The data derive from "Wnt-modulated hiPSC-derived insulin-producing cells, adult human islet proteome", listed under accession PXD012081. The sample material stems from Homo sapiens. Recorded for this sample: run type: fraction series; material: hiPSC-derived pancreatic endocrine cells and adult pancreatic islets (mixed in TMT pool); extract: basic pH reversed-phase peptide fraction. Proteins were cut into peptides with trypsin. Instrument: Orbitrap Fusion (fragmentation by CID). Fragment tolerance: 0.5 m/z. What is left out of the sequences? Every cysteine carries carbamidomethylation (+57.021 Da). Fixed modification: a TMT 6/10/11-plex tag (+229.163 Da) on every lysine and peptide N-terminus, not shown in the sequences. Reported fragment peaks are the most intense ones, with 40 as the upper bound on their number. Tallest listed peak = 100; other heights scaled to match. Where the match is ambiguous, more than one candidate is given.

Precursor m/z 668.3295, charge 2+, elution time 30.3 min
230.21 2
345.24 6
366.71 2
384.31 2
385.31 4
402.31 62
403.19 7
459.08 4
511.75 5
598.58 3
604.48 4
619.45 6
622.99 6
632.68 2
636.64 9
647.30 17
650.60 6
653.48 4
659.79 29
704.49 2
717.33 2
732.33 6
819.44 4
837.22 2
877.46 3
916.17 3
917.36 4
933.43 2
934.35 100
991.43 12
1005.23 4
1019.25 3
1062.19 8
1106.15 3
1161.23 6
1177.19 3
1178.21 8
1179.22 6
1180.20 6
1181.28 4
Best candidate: DNCLSDAGVR (prob. 99%)
Mods: only the fixed ones
Chemical formula: C50[13C]4H91N16[15N]O20S
Theoretical neutral mass: 1334.6452 Da
Precursor mass error: -0.5 ppm
Explained intensity: 60%
Bonds covered: 6 of 9
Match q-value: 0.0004
Protein's organism: Homo sapiens
Observed mass: 1334.644 Da
Order not shown by the fragments: A7-R10
Explained peaks:
230.21 2 none
345.24 6 b(1)
366.71 2 none
384.31 2 y(4)-18
385.31 4 y(4)-17
402.31 62 y(4)
403.19 7 y(4) iso1
459.08 4 b(2)
511.75 5 none
598.58 3 none
604.48 4 y(6)
619.45 6 none
622.99 6 none
632.68 2 none
636.64 9 none
647.30 17 none
650.60 6 none
653.48 4 none
659.79 29 none
704.49 2 a(4)
717.33 2 y(7)
732.33 6 b(4)
819.44 4 b(5)
837.22 2 none
877.46 3 y(8)
916.17 3 none
917.36 4 b(6)-17
933.43 2 none
934.35 100 b(6)
991.43 12 y(9)
1005.23 4 none
1019.25 3 none
1062.19 8 none
1106.15 3 none
1161.23 6 none
1177.19 3 none
1178.21 8 none
1179.22 6 none
1180.20 6 none
1181.28 4 none